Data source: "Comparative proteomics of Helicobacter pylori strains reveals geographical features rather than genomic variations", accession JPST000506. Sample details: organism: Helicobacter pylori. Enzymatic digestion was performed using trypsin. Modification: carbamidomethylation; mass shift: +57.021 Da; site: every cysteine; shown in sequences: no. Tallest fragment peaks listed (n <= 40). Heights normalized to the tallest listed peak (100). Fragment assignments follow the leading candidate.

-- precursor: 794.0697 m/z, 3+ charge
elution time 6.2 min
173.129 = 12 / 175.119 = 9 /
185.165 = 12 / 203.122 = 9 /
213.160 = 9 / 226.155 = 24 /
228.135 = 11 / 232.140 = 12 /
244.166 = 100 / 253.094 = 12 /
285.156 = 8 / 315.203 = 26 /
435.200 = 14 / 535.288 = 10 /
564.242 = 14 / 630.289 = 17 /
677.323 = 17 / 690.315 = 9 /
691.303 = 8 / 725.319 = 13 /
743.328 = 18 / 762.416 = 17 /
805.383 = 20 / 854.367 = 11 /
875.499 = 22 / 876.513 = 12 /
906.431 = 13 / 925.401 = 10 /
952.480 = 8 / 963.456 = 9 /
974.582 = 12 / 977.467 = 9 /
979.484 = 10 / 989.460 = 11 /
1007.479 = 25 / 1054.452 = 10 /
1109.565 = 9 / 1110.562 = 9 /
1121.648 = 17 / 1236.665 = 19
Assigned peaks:
| m/z | ion |
|---|---|
| 244.166 | y2 |
| 315.203 | y3 |
| 535.288 | y5 |
| 762.416 | y7 |
| 875.499 | y8 |
| 1236.665 | y11 |
| 435.200 | b3 |
| 564.242 | b4 |
| 677.323 | b5 |
| 805.383 | b6 |
| 906.431 | b7 |
| 1007.479 | b8 |
| 630.289 | b10++ |
| 226.155 | y2-H2O |
| 989.460 | b8-H2O |
| 979.484 | a8 |
| 185.165 | int(VI-CO) |
| 213.160 | int(VI) |
| 228.135 | int(IN) |
| 253.094 | int(HD) |
| 285.156 | int(NLG) |
What it could be:
#1 RYDELQTTHDFVINLGYAPK 99%
Mods: none | Elemental formula: C108H162N28O33 | Calculated mass: 2379.1859 Da | Precursor mass error: +0.6 ppm | Matched intensity: 67% | Bond coverage: 13 of 19 | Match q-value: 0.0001 | Order taken from the database: R1-D3, F11-V12, N14-L15, G16-Y17, P19-K20